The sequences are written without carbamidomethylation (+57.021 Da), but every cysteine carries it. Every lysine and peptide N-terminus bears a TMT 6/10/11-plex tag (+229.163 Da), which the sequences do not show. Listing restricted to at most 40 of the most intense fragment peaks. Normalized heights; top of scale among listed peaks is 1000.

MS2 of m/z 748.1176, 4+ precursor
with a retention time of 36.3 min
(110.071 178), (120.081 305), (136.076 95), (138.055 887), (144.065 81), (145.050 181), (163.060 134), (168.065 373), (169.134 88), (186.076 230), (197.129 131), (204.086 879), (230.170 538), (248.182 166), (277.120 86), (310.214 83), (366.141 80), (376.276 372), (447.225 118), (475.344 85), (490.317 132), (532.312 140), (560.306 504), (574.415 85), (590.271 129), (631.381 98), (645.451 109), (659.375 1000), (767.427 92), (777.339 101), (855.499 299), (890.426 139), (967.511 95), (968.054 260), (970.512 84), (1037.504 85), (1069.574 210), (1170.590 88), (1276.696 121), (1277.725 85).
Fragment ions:
- y1 +K, 376.276
- y2 +N, 490.317
- y4 +NY, 767.427
- y6 +AE, 967.511
- y9 +PVL, 1276.696
- b2 +CG, 447.225
- b3 +L, 560.306
- b4 +V, 659.375
- b6 +PV, 855.499
- a3, 532.312
- a4, 631.381
- HexNAc fragment, 138.055
- HexNAc fragment, 144.065
- HexNAc-2H2O, 168.065
- HexNAc-H2O, 186.076
- HexNAc, 204.086
- HexHexNAc, 366.141
- Y0++, 968.054
- Y1++, 1069.574
- int. VP-CO, 169.134
- int. VP, 197.129
- int. LVP, 310.214
- imm. Y, 136.076
- cleaved tag, 230.170
Match: CGLVPVLAENYN[Glycan:HexNAc2Hex4]K
Estimated confidence: good
Modified residues: an N-glycan of composition HexNAc2Hex4 on N12; Chemical formula: C121[13C]8H211N21[15N]2O54S; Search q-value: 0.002; From protein: Serotransferrin (TF, P02787); Location: 421-433; Protein's organism: Homo sapiens; Neutral mass: 2988.441 Da

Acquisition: The material is from Homo sapiens. Sample details: material: vitreous humor. Digestion protease: trypsin. Instrument and fragmentation method: Orbitrap Exploris 480, HCD.